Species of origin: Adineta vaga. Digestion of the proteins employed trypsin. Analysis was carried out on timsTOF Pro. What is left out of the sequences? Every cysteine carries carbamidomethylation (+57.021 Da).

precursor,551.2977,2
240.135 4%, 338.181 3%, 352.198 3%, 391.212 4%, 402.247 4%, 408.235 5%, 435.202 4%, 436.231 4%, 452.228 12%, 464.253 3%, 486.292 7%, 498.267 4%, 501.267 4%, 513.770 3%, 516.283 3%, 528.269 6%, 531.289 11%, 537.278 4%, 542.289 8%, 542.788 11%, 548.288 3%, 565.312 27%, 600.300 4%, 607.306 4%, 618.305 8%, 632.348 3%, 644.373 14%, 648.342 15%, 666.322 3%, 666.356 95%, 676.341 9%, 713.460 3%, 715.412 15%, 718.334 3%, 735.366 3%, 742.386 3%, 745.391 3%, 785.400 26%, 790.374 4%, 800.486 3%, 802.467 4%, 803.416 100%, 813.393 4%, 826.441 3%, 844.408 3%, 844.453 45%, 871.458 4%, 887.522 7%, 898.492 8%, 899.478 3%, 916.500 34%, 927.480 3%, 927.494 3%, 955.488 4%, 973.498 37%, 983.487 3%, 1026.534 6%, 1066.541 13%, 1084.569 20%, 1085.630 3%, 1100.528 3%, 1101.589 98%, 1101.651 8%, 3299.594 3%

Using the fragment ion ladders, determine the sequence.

The uncharged mass of the precursor at m/z 551.2977 (2+) is 1100.581 Da.

y-ion series, C-terminus onward, starting at 19.018 (water plus a proton):
y2 338.181: +319.163 = a gap that could be R + Y
y3 452.228: +114.047 = N
y4 565.312: +113.084 = L/I
y5 666.356: +101.044 = T
y6 803.416: +137.060 = H
y7 916.500: +113.084 = L/I
End of the y ladder to MH+: 185.09 = a gap that could be A + N, or G + Q

Stepping through the b ions from the N-terminus, beginning from a proton (1.007):
b ion 436.231: +435.224 = a gap, not read here
b ion 537.278: +101.047 = T
b ion 927.480: +390.202 = a gap, not read here
From the final b ion to the whole peptide (MH+ minus water): 156.10 = R

b 927.480 plus y 338.181 differs from the neutral mass plus two protons by 163.07 = Y

These steps get as far as (185.09 Da)LHTLNYR, leaving the gaps open. Leu and Ile weigh the same, so both are written L.

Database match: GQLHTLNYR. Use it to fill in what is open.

- GQ: calculated 185.080, observed 185.09
Peptide mass: 1100.573 Da (calculated).

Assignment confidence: 99%
Peak labels:
338.181,y2+
352.198,LHT internal
408.235,a4+
435.202,y3-NH3+
436.231,b4+
452.228,y3+
513.770,y8-H2O++
537.278,b5+
542.289,prec-H2O++
542.788,prec-NH3++
548.288,y4-NH3+
565.312,y4+
632.348,b6-H2O+
648.342,y5-H2O+
666.356,y5+
785.400,y6-H2O+
803.416,y6+
898.492,y7-H2O+
899.478,y7-NH3+
916.500,y7+
927.480,b8+
1026.534,y8-H2O+